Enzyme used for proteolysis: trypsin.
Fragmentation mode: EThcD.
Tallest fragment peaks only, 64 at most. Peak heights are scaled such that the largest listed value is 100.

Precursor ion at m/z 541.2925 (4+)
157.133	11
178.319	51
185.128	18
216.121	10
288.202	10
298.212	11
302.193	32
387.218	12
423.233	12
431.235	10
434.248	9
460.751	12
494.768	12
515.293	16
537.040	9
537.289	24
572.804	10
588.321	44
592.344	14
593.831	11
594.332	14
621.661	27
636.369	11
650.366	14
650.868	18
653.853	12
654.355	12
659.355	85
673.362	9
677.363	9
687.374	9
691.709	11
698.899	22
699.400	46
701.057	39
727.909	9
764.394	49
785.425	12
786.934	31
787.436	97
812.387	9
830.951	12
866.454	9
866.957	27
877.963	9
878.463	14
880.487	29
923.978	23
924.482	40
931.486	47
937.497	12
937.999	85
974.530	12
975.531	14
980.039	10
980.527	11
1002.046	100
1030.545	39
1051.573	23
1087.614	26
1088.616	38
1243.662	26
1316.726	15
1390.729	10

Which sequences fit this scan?
RQELESLLQEFHINHIR
Certainty: firm

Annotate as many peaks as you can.
y2 = 288.202, y10^2 = 653.853, z5 = 636.369, z6^2 = 387.218, z7^2 = 460.751, z14^2 = 866.957, z15^2 = 931.486, c2 = 302.193, c3 = 431.235, c3^2 = 216.121, c5 = 673.362, c10 = 1243.662, c11 = 1390.729, c12^2 = 764.394, c14^2 = 877.963, y14-NH3^2 = 866.454, y10^2 iso1 = 654.355, c14^2 iso1 = 878.463

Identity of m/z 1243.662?
m/z 1243.662 is labelled c10, which refers to the first 10 residues (RQELESLLQE), charge 1+.

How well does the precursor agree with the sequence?
Calc. m/z 541.2921, error +0.8 ppm.

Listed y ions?
y2 and y10.

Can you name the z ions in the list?
z5, z6, z7, z14 and z15.